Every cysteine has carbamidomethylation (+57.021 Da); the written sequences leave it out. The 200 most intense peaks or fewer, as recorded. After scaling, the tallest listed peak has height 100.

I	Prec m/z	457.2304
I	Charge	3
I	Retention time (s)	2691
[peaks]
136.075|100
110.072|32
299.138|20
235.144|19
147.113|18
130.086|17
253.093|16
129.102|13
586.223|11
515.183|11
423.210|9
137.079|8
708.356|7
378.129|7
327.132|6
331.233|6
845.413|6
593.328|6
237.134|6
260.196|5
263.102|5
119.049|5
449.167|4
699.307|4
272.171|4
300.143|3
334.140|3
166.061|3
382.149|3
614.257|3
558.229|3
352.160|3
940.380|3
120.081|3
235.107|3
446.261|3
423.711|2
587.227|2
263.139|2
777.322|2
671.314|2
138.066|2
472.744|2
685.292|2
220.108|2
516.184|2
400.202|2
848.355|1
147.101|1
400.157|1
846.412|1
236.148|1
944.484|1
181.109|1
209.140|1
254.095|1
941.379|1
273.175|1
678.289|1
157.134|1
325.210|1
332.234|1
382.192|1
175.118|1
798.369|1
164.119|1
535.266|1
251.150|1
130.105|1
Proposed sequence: VYYVHDFDALK
How sure: firm, 99%
PTMs: none; Calculated mass: 1368.6714 Da; Backbone bonds with an ion: 9 of 10; Protein match: Collagen alpha-6(VI) chain (COL6A6, A6NMZ7); Protein positions: 590-600; Protein's organism: Homo sapiens; Neutral mass: 1368.669 Da
Fragment matches:
110.072,imm H
120.081,imm F
129.102,y1-18
130.086,y1-17
130.105,y1-18 iso1
136.075,imm Y
137.079,imm Y iso1
147.113,y1
209.140,int. VH-28
235.107,int. DF-28
235.144,a2
236.148,a2 iso1
237.134,int. VH
253.093,int. HD
254.095,int. HD iso1
260.196,y2
263.102,int. DF
263.139,b2
299.138,int. YY-28
300.143,int. YY-28 iso1
327.132,int. YY
331.233,y3
332.234,y3 iso1
334.140,int. FDA
352.160,int. VHD
378.129,int. DFD
423.210,y7(2+)
423.711,y7(2+) iso1
446.261,y4
449.167,int. DFDA
472.744,y8(2+)
515.183,int. HDFD
516.184,int. HDFD iso1
593.328,y5
708.356,y6
845.413,y7
846.412,y7 iso1
944.484,y8

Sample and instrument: The sample analysed here came from Homo sapiens. Experimental condition: material: skin, inner arm (sun-protected). The proteins had been digested by trypsin. Spectra from LTQ Orbitrap Velos.